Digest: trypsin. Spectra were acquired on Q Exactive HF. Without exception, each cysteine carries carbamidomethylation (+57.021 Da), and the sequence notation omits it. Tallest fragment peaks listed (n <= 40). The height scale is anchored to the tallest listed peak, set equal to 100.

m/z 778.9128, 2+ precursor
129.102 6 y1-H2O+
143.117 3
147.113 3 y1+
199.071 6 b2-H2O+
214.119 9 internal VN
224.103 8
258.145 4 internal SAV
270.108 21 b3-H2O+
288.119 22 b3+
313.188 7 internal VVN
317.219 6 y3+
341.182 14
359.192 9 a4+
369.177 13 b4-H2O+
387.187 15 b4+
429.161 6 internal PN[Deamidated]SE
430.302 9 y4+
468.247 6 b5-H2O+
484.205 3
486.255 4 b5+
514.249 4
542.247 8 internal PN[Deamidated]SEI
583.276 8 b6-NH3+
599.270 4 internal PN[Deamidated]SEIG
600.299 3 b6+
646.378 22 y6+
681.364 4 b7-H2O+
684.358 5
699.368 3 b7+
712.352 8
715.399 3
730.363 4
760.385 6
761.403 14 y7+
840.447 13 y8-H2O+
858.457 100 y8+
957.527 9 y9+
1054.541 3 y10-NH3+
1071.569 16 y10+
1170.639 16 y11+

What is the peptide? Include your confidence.
  ESAVVNVPN[Deamidated]SEIGLK: confident, 99%